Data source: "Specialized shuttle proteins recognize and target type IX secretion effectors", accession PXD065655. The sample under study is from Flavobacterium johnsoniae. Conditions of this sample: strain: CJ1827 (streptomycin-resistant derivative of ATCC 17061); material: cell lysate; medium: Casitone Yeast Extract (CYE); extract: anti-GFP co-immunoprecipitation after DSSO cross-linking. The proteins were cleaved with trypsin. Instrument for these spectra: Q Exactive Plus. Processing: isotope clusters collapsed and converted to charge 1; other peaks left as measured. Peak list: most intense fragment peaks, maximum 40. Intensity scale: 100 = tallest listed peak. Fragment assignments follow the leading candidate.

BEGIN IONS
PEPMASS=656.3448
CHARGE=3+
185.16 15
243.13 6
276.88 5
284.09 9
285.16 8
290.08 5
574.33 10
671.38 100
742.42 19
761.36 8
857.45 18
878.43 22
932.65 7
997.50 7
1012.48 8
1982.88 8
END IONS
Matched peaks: y5+ (574.33), y6+ +P (671.38), y7+ +A (742.42), y8+ +D (857.45), b3+ +VNA (285.16), b10+ (997.50)
Interpretation: VNAGKPDLSDLDAPAVTQR
Estimated confidence: good
Modifications: none; Formula: C83H139N25O30; Precursor error: +0.3 ppm; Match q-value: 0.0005; Protein: S1/P1 Nuclease (SAMN05444388_110104, A0A1M5SRC4); Location: 284-302; Taxon: Flavobacterium johnsoniae; Observed mass: 1966.013 Da; Order not shown by the fragments: V1-A3, G4-D10, A15-R19